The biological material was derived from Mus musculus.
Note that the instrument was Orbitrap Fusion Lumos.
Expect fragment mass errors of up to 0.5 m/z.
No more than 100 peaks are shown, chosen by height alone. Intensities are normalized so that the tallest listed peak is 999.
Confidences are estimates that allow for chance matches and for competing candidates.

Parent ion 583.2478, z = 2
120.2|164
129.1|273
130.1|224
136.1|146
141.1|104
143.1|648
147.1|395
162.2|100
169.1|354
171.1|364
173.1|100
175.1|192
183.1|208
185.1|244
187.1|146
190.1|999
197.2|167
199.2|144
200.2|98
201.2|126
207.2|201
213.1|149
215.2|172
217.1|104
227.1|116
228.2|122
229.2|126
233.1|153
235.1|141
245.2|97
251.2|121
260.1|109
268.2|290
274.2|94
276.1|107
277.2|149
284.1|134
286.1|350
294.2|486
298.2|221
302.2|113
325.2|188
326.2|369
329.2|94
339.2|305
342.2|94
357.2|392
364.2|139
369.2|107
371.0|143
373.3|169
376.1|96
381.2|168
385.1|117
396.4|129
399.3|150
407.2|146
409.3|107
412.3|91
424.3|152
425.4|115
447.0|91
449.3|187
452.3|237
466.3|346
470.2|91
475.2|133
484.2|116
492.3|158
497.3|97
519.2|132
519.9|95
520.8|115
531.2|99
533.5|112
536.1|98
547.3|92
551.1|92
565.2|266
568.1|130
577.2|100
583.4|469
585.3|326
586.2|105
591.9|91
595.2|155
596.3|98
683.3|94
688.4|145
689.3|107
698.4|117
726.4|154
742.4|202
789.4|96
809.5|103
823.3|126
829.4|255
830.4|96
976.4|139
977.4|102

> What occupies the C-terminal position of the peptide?
K = lysine.

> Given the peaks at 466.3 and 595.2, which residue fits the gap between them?
The peaks are 128.9 apart, matching glutamate (E) with residue mass 129.0.

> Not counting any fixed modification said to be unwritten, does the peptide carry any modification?
Yes, as follows: acetylation on the N-terminus and oxidation on M1.

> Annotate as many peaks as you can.
147.1 is y1 +K, 294.2 is y2 +F, 409.3 is y3 +D, 466.3 is y4 +G, 595.2 is y5 +E, 742.4 is y6 +F, 829.4 is y7 +S, 976.4 is y8 +F, 190.1 is b1 +(ac)-M(ox), 424.3 is b3 +FS, 129.1 is y1-H2O, 277.2 is y2-NH3, 162.2 is a1, 120.2 is Imm-F, 830.4 is y7 iso1, 977.4 is y8 iso1

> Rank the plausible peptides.
(ac)-M(ox)FSFEGDFK (99%)

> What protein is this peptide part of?
Ubiquitin-protein ligase E3C (Ube3c, Q80U95), residues 1 to 9.

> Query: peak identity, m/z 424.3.
mz=424.3; ion=b3; description=the first 3 residues (MFS), charge 1+

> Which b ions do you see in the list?
b1 and b3.

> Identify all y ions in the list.
y1, y2, y3, y4, y5, y6, y7 and y8.